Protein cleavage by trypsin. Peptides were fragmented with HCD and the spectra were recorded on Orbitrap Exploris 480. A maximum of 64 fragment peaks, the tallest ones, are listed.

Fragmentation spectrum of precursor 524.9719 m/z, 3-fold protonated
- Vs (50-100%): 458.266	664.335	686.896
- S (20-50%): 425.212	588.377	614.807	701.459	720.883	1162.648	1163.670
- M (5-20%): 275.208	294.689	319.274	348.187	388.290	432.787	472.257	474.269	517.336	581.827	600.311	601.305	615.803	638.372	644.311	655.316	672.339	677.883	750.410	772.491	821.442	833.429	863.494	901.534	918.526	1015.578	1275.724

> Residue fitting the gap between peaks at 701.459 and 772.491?
It works out to 71.032, which fits alanine (A) (residue mass 71.037).

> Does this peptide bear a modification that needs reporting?
None.

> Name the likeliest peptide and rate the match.
TVPLFNEALAELKK
Chance of being right: 99%
Could also be: none

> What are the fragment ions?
{"275.208": "y2", "294.689": "y5(2+)", "388.290": "y3", "458.266": "y12(3+)", "472.257": "int(PLFN)", "517.336": "y4", "581.827": "y10(2+)", "588.377": "y5", "638.372": "y11(2+)", "672.339": "int(PLFNEA)", "677.883": "y12-H2O(2+)", "686.896": "y12(2+)", "701.459": "y6", "772.491": "y7", "901.534": "y8", "1015.578": "y9", "1162.648": "y10", "1275.724": "y11"}